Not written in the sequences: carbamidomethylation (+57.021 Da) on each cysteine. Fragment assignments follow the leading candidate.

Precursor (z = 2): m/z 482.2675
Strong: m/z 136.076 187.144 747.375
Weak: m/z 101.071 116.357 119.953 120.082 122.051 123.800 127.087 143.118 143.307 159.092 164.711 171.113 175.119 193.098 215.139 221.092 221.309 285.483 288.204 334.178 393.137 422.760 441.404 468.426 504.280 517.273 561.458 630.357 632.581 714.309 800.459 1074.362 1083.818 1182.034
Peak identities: y1 +R 175.119, y2 +I 288.204, y4 +ND 517.273, y5 +L 630.357, y7 +GL 800.459, b2 +YG 221.092, b3 +L 334.178, a2 193.098, immonium Y 136.076
Assignment: YGLLNDIR, 99%
Calculated mass: 962.5185 Da; Error: +2.0 ppm; Share of listed intensity explained: 35%; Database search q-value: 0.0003; Observed mass: 962.520 Da; Residues whose order the peaks leave open: N5-D6

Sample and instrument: The sample originates from Pseudomonas aeruginosa BWHPSA046. Conditions of this sample: strain: PAO1; material: total cell lysate; extract: streptavidin enrichment of desthiobiotin-clicked proteins. The proteins were cleaved with trypsin. Mass spectrometer used: Q Exactive Plus. Note that fragments of known charge are reported as if singly charged.